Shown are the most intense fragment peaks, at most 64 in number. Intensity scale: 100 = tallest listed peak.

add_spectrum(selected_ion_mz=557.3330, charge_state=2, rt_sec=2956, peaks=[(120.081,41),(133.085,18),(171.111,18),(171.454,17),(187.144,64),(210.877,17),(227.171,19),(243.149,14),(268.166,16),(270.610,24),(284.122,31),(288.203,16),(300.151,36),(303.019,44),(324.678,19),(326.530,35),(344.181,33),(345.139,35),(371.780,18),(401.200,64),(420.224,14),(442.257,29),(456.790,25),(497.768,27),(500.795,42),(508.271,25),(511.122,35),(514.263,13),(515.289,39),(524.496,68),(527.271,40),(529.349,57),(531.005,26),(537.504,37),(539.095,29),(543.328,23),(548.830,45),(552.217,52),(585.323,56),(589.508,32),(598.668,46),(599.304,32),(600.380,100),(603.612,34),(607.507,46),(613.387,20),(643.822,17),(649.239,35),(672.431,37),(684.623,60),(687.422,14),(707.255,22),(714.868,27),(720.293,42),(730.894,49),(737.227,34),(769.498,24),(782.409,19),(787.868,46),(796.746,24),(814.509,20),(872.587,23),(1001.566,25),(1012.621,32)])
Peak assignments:
- 288.20: y2 +IR
- 529.35: y4 +QL
- 600.38: y5 +A
- 814.51: y7 +TL
- 500.80: y9++ +GE
- 171.11: b2 +LG
- 300.15: b3 +E
- 401.20: b4 +T
- 585.32: b6 +LA
- 548.83: parent-NH3++
- 344.18: int(ETL)
Candidate: LGETLAQLIR
P(correct): 0.99
Elemental formula: C49H88N14O15; Calculated monoisotopic mass: 1112.6554 Da; Bond coverage: 7 of 9; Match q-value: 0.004; Protein: Glutathione hydrolase 5 proenzyme (GGT5, P36269); Location: 353-362; Species: Homo sapiens; Specificity: one end was not made by the enzyme; Order not fixed by the main ion series: Q7-L8, I9-R10

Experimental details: The sample was prepared from Homo sapiens. Proteomic effects of CRISPR/Cas9-mediated POR knockdown in the human hepatic cell line HepaRG were studied. Two independent POR knockdown lines were compared with a vector control line using label-free LC-MS/MS, with three biological replicates each. Recorded for this sample: strain: HepaRG; material: differentiated HepaRG cells. The proteins had been digested by trypsin. The data come from 6550 iFunnel Q-TOF LC/MS.